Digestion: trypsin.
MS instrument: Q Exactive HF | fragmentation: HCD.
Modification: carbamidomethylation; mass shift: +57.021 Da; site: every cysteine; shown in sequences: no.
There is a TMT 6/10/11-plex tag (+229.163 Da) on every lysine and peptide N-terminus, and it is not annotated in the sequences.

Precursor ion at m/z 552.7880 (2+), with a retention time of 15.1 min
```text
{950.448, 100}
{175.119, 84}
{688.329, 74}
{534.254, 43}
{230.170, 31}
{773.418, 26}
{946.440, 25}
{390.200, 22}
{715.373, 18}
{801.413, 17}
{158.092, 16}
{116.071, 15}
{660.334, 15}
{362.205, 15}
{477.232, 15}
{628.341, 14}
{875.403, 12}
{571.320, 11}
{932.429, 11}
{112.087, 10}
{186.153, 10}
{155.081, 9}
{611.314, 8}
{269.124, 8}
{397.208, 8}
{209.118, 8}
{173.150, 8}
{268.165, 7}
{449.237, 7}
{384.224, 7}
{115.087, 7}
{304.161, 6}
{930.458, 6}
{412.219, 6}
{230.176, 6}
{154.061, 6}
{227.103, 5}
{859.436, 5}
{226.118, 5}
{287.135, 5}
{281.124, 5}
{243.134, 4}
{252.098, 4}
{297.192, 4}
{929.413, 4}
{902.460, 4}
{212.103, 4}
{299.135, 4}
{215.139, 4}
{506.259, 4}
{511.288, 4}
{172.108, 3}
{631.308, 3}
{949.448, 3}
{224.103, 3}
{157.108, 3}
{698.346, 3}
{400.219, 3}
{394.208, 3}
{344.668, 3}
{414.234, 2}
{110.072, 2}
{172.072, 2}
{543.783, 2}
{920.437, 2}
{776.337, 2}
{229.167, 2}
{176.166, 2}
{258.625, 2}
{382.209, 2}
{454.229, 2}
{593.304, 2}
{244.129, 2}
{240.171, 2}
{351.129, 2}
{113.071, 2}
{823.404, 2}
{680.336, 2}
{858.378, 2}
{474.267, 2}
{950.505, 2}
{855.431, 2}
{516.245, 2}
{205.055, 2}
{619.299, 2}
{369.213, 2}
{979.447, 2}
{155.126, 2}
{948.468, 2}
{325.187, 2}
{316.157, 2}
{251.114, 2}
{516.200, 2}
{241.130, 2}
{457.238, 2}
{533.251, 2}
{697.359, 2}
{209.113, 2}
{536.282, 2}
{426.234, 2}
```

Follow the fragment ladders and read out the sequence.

A precursor at m/z 552.7880 with charge 2+ means a neutral mass of 1103.561 Da.

The y series is read from the C-terminus and starts from water plus a proton (19.018):
y1 175.119: +156.101 = R
y2 304.161: +129.042 = E
y4 474.267: +170.106 = tentatively A + V, or G + L/I, order unknown
y5 571.320: +97.053 = P
y6 628.341: +57.021 = G
y7 715.373: +87.032 = S
Gap between the last y ion and the whole peptide (MH+): 389.20 = C(+57.02) with the terminal +229.16

b ladder, read from the N-terminal end, beginning with a proton (1.007):
b1 390.200: +389.193 = C(+57.02) with the terminal +229.16
b2 477.232: +87.032 = S
b3 534.254: +57.022 = G
b4 631.308: +97.054 = P
b5 688.329: +57.021 = G
b6 801.413: +113.084 = L/I
b7 930.458: +129.045 = E
From: last b ion; to: whole peptide (MH+ - H2O); difference: 156.10 = R

We match the spectrum to CSGPGLER, calculated mass 1103.560 Da. The steps do not tell L from I, so the letters chosen there are not shown by the ladders.

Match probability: 99%
Peaks accounted for:
mz,ion
112.087,imm(R-NH3)
155.081,GP internal
157.108,y1-H2O
158.092,y1-NH3
175.119,y1
212.103,GPG internal
215.139,LE-CO internal
230.170,whole tag
243.134,LE internal
268.165,PGL internal
287.135,y2-NH3
299.135,SGPG internal
304.161,y2
325.187,GPGL internal
362.205,a1
390.200,b1
397.208,PGLE internal
400.219,y3-NH3
449.237,a2
457.238,y4-NH3
474.267,y4
477.232,b2
506.259,a3
516.245,b3-H2O
534.254,b3
543.783,precursor-H2O 2+
571.320,y5
611.314,y6-NH3
628.341,y6
631.308,b4
660.334,a5
688.329,b5
697.359,y7-H2O
698.346,y7-NH3
715.373,y7
773.418,a6
801.413,b6
902.460,a7
930.458,b7